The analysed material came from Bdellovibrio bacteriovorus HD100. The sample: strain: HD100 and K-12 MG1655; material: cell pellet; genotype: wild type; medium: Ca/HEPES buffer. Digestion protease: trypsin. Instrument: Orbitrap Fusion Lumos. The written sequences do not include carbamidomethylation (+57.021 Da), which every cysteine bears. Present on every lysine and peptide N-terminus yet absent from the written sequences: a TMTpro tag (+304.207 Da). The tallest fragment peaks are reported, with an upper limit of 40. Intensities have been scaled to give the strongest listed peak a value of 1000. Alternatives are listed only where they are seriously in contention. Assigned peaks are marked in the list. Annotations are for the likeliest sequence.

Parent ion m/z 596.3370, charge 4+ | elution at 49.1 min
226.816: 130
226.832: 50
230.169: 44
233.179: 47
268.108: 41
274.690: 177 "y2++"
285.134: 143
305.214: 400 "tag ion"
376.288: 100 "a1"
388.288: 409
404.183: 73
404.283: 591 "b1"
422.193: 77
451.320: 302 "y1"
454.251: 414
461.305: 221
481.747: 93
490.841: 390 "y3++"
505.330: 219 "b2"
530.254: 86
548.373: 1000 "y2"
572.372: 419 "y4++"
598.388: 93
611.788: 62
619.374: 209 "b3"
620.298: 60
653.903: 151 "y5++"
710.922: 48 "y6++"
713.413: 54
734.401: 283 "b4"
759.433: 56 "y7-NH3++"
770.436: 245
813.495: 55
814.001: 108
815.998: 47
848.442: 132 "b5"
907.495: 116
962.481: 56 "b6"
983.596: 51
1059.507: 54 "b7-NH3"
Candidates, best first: {"VTNDNNNYYKPK": "near certain"}
Intensity explained: 63%
Cleavages seen: 11 of 11
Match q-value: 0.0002
Protein: Tol-Pal system protein TolB (tolB, Q6MRB2)
Protein's organism: Bdellovibrio bacteriovorus
Measured neutral mass: 2381.319 Da
Residues the ladder does not order: none